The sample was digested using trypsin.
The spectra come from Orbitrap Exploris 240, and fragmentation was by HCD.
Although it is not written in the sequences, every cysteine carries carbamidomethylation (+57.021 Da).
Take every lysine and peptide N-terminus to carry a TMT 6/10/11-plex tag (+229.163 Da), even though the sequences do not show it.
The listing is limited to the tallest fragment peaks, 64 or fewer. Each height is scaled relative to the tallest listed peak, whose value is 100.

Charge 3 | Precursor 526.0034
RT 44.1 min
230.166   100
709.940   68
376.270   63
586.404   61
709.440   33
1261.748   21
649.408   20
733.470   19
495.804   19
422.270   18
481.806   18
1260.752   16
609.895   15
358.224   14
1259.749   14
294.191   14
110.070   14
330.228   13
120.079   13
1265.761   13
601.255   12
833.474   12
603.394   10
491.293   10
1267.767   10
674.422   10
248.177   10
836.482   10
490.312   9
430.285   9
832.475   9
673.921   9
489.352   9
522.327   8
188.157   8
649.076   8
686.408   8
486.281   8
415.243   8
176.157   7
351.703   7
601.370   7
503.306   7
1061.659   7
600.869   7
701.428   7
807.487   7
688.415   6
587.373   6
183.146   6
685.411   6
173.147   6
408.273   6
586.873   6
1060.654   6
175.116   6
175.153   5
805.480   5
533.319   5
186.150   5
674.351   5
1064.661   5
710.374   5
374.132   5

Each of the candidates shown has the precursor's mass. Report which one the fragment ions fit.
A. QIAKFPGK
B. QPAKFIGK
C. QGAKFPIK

Answer: C
How many b and y ions match? 4 for A, 4 for B and 11 for C.

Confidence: 99%
Peak identities: F immonium at 120.079, cleaved tag at 230.166, a(1) at 330.228, b(1) at 358.224, y(1) at 376.270, b(2) at 415.243, b(4)²⁺ at 422.270, b(3) at 486.281, y(2) at 489.352, b(5)²⁺ at 495.804, y(3) at 586.404, b(7)²⁺ at 600.869, b(7)²⁺ isotope at 601.370, y(7)²⁺ at 609.895, y(4) at 733.470